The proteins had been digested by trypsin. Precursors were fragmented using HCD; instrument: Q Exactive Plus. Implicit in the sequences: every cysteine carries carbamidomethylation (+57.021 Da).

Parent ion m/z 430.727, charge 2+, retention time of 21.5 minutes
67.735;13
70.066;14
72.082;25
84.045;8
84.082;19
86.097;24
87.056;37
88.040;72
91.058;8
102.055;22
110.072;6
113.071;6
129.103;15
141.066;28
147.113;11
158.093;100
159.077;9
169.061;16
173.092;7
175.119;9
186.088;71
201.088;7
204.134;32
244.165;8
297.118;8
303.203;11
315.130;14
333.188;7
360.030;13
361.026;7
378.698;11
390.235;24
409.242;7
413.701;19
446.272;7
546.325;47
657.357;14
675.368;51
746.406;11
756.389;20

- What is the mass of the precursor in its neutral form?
  Taking the proton mass 1.00728 off the m/z and then multiplying by 2 gives 859.439 Da.

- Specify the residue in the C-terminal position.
  Lysine, i.e. K.

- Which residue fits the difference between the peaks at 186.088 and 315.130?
  Gap 129.042: glutamate (E), residue mass 129.043.

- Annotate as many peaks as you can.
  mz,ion
158.093,a(2)
186.088,b(2)
675.368,y(7)
546.325,y(6)
87.056,a(1)
204.134,y(2)
72.082,immonium V
390.235,y(4)
102.055,immonium E
84.082,immonium K-NH3
169.061,b(2)-NH3
129.103,y(1)-H2O
315.130,b(3)
657.357,y(7)-H2O
303.203,y(3)
147.113,y(1)
746.406,y(8)
297.118,b(3)-H2O
84.045,immonium E-H2O
201.088,AE internal
173.092,AE-CO internal

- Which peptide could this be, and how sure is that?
  - NAEGVSVGK, 99%

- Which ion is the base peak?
  You are looking at a(2) at m/z 158.093, which corresponds to the first 2 residues (NA), charge 1+, minus CO.